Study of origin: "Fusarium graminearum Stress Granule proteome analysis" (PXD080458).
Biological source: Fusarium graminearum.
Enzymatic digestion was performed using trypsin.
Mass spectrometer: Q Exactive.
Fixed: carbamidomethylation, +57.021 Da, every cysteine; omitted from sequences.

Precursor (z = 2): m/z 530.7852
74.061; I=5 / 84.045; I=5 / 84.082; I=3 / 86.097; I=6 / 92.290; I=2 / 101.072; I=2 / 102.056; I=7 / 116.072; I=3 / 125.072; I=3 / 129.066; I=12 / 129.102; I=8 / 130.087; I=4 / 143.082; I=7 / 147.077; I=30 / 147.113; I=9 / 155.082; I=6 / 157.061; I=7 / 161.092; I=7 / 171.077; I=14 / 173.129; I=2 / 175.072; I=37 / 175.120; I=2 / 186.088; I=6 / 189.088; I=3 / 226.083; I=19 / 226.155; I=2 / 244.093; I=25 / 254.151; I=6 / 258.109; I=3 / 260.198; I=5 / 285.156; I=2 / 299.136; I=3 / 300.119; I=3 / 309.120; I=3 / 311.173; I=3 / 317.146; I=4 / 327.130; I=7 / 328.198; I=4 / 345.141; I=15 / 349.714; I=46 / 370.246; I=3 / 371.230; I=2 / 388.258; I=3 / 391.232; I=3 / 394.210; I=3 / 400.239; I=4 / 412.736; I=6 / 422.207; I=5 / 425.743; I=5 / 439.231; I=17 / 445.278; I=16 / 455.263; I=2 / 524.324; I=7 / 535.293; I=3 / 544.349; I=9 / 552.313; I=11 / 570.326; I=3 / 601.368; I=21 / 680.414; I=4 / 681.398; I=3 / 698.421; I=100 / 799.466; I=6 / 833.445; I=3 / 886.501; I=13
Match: SSSTPGVGQIK (0.99)
Modifications: none
Formula: C44H77N13O17
Monoisotopic mass: 1059.5560 Da
Intensity explained: 78%
Backbone bonds with an ion: 9 of 10
Source protein: Uncharacterized protein (FUG_LOCUS431662, A0A2H3FHS0)
Location: 251-261
Protein's organism: Gibberella zeae
Precursor neutral mass: 1059.556 Da
What each peak is:
Imm-T 74.061
Imm-Q-NH3 84.045
Imm-K-NH3 84.082
Imm-L/I 86.097
Imm-Q 101.072
y1-H2O 129.102
y1-NH3 130.087
a2 147.077
y1 147.113
internal PG 155.082
b2-H2O 157.061
internal ST-CO 161.092
internal ST-H2O 171.077
b2 175.072
internal GQ 186.088
internal ST 189.088
b3-H2O 244.093
internal PGV 254.151
y2 260.198
internal VGQ 285.156
internal PGVG 311.173
b4-H2O 345.141
y7²⁺ 349.714
y3-H2O 370.246
y3-NH3 371.230
y3 388.258
y8-H2O²⁺ 391.232
y8²⁺ 400.239
internal PGVGQ 439.231
y4 445.278
y5 544.349
internal PGVGQI 552.313
y6 601.368
y7-NH3 681.398
y7 698.421
y8 799.466
y9 886.501